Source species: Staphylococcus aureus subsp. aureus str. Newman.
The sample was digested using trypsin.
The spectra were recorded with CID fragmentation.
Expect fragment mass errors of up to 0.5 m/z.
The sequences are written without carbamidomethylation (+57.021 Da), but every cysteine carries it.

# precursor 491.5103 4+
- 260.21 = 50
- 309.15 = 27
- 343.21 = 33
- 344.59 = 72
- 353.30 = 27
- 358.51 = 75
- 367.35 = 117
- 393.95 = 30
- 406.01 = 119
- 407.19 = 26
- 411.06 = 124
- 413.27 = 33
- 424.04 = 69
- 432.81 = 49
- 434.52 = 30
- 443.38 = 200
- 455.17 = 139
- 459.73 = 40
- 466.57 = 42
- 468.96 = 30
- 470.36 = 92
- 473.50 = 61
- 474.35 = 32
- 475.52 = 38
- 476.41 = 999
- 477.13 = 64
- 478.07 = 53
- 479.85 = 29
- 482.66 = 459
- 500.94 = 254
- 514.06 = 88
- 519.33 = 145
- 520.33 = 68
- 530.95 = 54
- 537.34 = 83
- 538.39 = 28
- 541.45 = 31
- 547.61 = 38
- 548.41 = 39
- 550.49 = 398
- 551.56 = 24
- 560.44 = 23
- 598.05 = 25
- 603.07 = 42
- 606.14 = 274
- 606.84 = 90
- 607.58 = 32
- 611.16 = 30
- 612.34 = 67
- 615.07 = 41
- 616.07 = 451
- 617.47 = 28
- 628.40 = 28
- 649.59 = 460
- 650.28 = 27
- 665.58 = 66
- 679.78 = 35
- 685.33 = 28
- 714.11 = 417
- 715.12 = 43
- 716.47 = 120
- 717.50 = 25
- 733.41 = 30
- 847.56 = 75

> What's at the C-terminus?
K = lysine.

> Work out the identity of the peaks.
548.41 -> y(5), 685.33 -> y(6) +H, 500.94 -> y(9)^2 +DVT, 550.49 -> y(10)^2 +V, 616.07 -> y(11)^2 +M, 411.06 -> y(11)^3, 714.11 -> y(13)^2 +PV, 476.41 -> y(13)^3, 514.06 -> y(14)^3 +L, 537.34 -> b(5), 733.41 -> b(7) +PV, 482.66 -> b(9)^2 +MV, 519.33 -> b(5)-H2O, 716.47 -> b(7)-NH3, 367.35 -> b(7)^2 or y(10)^3, 443.38 -> y(8)^2 or y(4)-H2O, 538.39 -> b(5) iso1, 717.50 -> b(7)-NH3 iso1

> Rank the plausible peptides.
QGTHLPVMVDVTHSTGRK
Est. probability: 99%
Competing matches: none in contention

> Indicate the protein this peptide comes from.
DAHP synthetase-chorismate mutase (NWMN_1630, A0A0H3K927), residues 284 to 301.

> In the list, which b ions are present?
b5, b7 and b9.

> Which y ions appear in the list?
y5, y6, y9, y10, y11, y13 and y14.